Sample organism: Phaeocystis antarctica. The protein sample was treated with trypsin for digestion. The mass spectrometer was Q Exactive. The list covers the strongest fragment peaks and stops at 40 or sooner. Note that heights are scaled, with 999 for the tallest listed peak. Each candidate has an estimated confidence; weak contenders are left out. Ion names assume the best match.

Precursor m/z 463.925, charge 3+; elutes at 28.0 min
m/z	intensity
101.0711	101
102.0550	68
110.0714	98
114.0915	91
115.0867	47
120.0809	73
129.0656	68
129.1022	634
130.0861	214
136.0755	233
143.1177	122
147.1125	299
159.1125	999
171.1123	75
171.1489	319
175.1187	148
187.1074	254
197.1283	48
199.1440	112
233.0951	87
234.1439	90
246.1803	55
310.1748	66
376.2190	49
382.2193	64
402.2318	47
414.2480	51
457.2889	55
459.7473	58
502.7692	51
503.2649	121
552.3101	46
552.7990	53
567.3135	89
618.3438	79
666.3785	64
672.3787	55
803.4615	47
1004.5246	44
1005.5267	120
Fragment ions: immonium E (102.0550), y(1)-H2O (129.1022), y(1)-NH3 (130.0861), y(1) (147.1125), a(2) (159.1125), internal VV-CO (171.1489), b(2) (187.1074), internal VV (199.1440), y(2) (234.1439), y(4) (376.2190), y(8)++ (402.2318), y(9)++ (459.7473), y(10)++ (503.2649), y(11)++ (552.7990), y(6) (618.3438), y(8) (803.4615), y(10) (1005.5267)
Likeliest peptide: SVVVSN(+0.98)GKLEAASK (prob. 99%)
PTMs: deamidation on N6; Chemical formula: C59H104N16O22; Theoretical neutral mass: 1388.7511 Da; Explained intensity: 66%; Bond coverage: 9 of 13; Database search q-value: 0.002